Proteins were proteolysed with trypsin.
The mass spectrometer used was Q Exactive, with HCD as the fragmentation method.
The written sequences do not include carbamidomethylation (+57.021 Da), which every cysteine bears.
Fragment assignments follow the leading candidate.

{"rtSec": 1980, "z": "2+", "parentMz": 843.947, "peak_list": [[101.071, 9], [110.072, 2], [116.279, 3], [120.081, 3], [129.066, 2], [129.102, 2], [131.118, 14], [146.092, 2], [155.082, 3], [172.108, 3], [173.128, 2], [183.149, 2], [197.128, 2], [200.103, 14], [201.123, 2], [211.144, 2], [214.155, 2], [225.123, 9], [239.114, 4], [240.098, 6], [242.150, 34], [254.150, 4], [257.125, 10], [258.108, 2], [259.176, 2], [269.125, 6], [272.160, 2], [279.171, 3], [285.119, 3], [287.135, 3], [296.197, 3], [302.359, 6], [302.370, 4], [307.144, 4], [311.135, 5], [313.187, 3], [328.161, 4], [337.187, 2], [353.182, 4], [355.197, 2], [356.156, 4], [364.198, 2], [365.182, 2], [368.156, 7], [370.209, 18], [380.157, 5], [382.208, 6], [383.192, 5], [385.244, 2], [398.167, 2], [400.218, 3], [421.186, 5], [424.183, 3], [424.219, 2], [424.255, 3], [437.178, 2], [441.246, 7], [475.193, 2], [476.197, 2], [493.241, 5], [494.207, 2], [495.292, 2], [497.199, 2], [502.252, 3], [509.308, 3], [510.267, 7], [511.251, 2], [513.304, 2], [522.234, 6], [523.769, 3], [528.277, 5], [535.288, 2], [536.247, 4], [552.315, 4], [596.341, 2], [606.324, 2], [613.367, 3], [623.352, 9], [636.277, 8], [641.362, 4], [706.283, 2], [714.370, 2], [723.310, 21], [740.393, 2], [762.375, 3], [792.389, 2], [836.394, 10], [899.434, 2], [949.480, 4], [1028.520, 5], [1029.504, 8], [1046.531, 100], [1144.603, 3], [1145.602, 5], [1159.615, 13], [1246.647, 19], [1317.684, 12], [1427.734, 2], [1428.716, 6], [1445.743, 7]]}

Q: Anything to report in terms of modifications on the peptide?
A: No, there is none to report.

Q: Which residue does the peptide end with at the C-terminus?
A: Lysine [K].

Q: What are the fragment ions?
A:
307.14  y2
421.19  y3
522.23  y4
636.28  y5
723.31  y6
836.39  y7
949.48  y8
1046.53  y9
523.77  y9^2
1159.62  y10
1246.65  y11
1317.68  y12
1445.74  y13
242.15  b2
370.21  b3
441.25  b4
528.28  b5
641.36  b6
129.10  y1-H2O
706.28  y6-NH3
1028.52  y9-H2O
1029.50  y9-NH3
1427.73  y13-H2O
1428.72  y13-NH3
714.37  y13-H2O^2
225.12  b2-NH3
353.18  b3-NH3
424.22  b4-NH3
510.27  b5-H2O
511.25  b5-NH3
623.35  b6-H2O
214.16  a2
613.37  a6
172.11  internal-QA-CO
173.13  internal-SL-CO
183.15  internal-LP-CO
200.10  internal-QA
201.12  internal-SL
211.14  internal-LP
254.15  internal-ASL-H2O
257.13  internal-QQ
269.13  internal-QAS-H2O
272.16  internal-ASL
287.14  internal-QAS
328.16  internal-QQA
400.22  internal-QASL
101.07  imm. Q

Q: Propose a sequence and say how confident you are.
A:
* LQQASLPLLSNTNCK	0.99